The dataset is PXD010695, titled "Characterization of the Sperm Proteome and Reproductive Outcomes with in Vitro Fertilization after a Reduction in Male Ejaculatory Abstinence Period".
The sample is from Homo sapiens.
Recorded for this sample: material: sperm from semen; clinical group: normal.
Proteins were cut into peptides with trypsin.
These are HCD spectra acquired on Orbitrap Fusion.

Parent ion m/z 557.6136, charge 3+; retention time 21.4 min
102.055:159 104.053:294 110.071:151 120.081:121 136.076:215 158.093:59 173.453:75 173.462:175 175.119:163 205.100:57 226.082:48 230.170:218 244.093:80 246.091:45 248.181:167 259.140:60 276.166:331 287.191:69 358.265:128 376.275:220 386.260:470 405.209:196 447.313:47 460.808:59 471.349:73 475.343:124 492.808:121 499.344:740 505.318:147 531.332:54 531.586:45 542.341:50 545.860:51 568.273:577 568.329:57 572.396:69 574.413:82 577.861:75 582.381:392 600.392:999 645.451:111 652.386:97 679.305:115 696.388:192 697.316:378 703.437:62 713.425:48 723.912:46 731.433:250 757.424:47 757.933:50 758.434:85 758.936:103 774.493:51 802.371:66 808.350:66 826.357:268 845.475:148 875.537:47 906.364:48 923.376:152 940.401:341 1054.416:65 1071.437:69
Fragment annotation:
ion	m/z
b4+	600.392
b3+	499.344
y4+	568.273
b2+	386.260
b4-H2O+	582.381
y5+	697.316
y7+	940.401
y2+	276.166
immonium M	104.053
y6+	826.357
b5+	731.433
tag ion	230.170
immonium Y	136.076
y3+	405.209
y1+	175.119
immonium E	102.055
y7-NH3+	923.376
b6+	845.475
a2+	358.265
y5-H2O+	679.305
int(NE)	244.093
a3+	471.349
y8+	1071.437
a4+	572.396
b1+	287.191
y6-H2O+	808.350
y8-NH3+	1054.416
a5+	703.437
y2-NH3+	259.140
y1-NH3+	158.093
int(NE-H2O)	226.082
b5-H2O+	713.425
int(MN)	246.091
Sequence: (+229.16)-GVITMNEEYETR
ID confidence: secure
Mods: a TMT 6/10/11-plex tag on the N-terminus; Formula: C68[13C]4H116N17[15N]O25S; Precursor error: +0.3 ppm; Matched intensity: 72%; Bond coverage: 11 of 11; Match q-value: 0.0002; Protein: Phosphatidylglycerophosphatase and protein-tyrosine phosphatase 1 (PTPMT1, Q8WUK0); Protein positions: 67-78; Species: Homo sapiens